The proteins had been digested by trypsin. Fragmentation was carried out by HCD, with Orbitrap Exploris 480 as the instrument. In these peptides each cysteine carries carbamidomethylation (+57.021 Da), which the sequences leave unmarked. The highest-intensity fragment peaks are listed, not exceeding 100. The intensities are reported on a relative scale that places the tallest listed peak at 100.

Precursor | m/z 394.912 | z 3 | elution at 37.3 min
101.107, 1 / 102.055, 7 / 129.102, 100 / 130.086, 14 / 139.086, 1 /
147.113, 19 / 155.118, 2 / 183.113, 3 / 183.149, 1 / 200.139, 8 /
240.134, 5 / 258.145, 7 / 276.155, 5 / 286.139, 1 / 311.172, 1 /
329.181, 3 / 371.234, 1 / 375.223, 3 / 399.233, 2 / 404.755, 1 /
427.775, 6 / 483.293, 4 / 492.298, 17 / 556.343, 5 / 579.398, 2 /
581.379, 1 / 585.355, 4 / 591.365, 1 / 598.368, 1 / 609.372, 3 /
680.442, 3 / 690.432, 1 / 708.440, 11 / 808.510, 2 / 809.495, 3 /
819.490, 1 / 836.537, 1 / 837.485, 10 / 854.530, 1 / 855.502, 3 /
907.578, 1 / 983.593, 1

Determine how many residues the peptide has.
Peptide length = 10 residues.

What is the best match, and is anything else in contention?
AKEIRPIVEK 99%

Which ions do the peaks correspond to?
- y1-H2O, 129.102
- y1, 147.113
- y8++, 492.298
- y1-NH3, 130.086
- b2, 200.139
- immonium E, 102.055
- y2-H2O, 258.145
- y7++, 427.775
- y9++, 556.343
- y2, 276.155
- y8-H2O++, 483.293
- y5, 585.355
- b2-NH3, 183.113
- b3, 329.181
- y3, 375.223
- internal-EIR, 399.233
- b7, 808.510
- y7-H2O, 836.537
- y6++, 371.234
- b8, 907.578
- y8, 983.593
- immonium K, 101.107
- b7++, 404.755
- b3-H2O, 311.172
- b5, 598.368

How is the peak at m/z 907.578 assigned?
m/z 907.578 is b8: the first 8 residues (AKEIRPIV), charge 1+.

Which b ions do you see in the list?
b2, b3, b5, b7 and b8.

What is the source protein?
Large ribosomal subunit protein bL17 (rplQ, Q1MIB6, Rhizobium johnstonii), residues 41 to 50; the same sequence is also encoded elsewhere (other genes: 1).

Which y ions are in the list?
y1, y2, y3, y5, y6, y7, y8 and y9.